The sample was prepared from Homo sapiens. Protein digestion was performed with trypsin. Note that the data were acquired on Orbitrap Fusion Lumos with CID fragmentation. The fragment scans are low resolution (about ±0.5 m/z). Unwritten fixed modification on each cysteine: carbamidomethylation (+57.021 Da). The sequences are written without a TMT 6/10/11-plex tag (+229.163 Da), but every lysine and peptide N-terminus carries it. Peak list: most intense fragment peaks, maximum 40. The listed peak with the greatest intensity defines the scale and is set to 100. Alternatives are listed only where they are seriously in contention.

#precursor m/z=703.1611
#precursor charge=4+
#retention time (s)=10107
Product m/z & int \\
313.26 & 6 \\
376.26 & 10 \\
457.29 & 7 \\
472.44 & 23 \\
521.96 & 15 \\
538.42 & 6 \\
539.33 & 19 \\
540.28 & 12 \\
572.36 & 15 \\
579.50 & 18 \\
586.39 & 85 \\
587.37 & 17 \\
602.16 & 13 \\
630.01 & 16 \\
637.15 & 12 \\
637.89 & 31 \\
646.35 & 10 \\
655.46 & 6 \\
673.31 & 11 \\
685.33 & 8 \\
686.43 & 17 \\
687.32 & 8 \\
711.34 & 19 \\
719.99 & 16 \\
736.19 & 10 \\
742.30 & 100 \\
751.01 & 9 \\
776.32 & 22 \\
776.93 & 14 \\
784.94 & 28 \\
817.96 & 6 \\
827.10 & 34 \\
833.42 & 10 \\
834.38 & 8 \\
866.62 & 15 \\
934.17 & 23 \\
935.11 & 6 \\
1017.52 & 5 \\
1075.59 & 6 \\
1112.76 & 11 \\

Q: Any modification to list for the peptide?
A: No modification to report.

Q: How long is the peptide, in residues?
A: Residue count: 18.

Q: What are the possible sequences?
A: {"LDDLFLESFEITDVKPLK": "firm"}

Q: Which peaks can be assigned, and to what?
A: 376.26 [y1+] | 472.44 [y4++ or y2-NH3+] | 521.96 [y5++] | 538.42 [b7++] | 579.50 [y6++ or y11+++] | 586.39 [y3+] | 587.37 [y3+ 13C] | 630.01 [y7++] | 646.35 [b9-H2O++] | 655.46 [b9++] | 686.43 [b4+] | 687.32 [b4+ 13C] | 719.99 [b10++] | 751.01 [y9++] | 776.32 [b11++] | 784.94 [y16+++] | 817.96 [b12-H2O++] | 827.10 [b12++] | 833.42 [b5+] | 934.17 [b14++] | 1075.59 [b7+] | 1112.76 [b15++]